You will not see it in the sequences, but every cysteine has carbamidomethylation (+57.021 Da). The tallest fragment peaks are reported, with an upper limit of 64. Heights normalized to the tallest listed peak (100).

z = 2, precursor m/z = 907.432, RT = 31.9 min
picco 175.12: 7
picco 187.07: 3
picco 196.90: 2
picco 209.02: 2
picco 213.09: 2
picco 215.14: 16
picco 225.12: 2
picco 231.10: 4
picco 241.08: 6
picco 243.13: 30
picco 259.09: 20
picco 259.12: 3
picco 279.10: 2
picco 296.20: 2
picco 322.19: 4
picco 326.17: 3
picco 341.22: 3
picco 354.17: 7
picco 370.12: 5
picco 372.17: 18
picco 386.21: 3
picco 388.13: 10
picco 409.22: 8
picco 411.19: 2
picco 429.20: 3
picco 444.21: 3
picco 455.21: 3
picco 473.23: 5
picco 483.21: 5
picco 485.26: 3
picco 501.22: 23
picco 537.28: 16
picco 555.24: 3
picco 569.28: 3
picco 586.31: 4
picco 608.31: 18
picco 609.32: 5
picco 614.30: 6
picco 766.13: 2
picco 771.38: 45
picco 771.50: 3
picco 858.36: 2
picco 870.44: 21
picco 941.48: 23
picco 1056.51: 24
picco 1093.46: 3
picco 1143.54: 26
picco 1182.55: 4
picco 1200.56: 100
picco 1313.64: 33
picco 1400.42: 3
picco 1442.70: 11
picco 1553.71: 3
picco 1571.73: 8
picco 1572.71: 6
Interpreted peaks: y1 = 175.12, y2 = 322.19, y3 = 409.22, y5 = 537.28, y6 = 608.31, y7 = 771.38, y8 = 870.44, y9 = 941.48, y10 = 1056.51, y11 = 1143.54, y12 = 1200.56, y13 = 1313.64, y15 = 1571.73, b2 = 243.13, b3 = 372.17, b4 = 501.22, b5 = 614.30, y12-18 = 1182.55, y15-18 = 1553.71, b2-18 = 225.12, b3-18 = 354.17, b4-18 = 483.21, a2 = 215.14, a4 = 473.23, a5 = 586.31, internal-DA = 187.07, internal-EE-28 = 231.10, internal-EE-18 = 241.08, internal-EE = 259.09, internal-EEE-18 = 370.12, internal-EEE = 388.13, internal-EELG = 429.20
Proposed sequence: IEEELGSDAVYAGASFR
Match confidence: 99%
Chemical formula: C79H120N20O29
Monoisotopic mass: 1812.8530 Da
Intensity explained: 87%
Cleavages seen: 14 of 16
Order not shown by the fragments: I1-E2, G13-A14

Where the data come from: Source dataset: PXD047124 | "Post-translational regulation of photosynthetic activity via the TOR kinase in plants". This one is from Nicotiana benthamiana. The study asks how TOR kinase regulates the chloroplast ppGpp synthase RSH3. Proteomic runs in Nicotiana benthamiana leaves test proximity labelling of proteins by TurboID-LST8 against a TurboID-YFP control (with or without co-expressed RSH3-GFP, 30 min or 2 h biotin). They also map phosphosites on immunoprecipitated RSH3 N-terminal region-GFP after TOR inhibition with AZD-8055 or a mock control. Conditions of this sample: material: leaf; treatment: biotin labelling; time: 30 min; extract: streptavidin enrichment of biotinylated proteins. enzyme=trypsin. Spectra were acquired by HCD fragmentation; the instrument was Q Exactive.